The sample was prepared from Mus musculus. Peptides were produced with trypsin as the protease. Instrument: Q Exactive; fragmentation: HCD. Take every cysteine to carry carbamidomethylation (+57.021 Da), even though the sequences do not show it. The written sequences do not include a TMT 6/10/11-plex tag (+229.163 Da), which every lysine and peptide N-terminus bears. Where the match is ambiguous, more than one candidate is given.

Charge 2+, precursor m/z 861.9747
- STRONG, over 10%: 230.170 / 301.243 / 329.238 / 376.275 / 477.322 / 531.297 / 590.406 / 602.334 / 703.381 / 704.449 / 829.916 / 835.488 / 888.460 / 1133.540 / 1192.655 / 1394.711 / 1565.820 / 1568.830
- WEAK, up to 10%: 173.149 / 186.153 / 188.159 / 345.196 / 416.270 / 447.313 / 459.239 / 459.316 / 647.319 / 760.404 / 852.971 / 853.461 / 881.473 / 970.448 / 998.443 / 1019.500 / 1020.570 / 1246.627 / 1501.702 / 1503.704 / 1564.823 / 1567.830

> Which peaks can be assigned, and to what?
y1 376.275 | y2 477.322 | y3 590.406 | y4 704.449 | y5 835.488 | y7 1020.570 | y9 1192.655 | y11 1394.711 | b1 329.238 | b2 416.270 | b3 531.297 | b4 602.334 | b5 703.381 | b6 760.404 | b7 888.460 | b8 1019.500 | b9 1133.540 | b10 1246.627 | y2-18 459.316 | a1 301.243 | precursor-18(2+) 852.971 | precursor-17(2+) 853.461 | intact tag 230.170

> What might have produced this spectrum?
{"VSDATGQMNLTK": "very high, 99%"}

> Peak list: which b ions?
b1, b2, b3, b4, b5, b6, b7, b8, b9 and b10.

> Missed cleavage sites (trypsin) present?
Zero.

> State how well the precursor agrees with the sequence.
Error -2.3 ppm vs. calculated m/z 861.9767.

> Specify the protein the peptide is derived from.
Macrophage-capping protein (Capg, P24452), residues 258 to 269.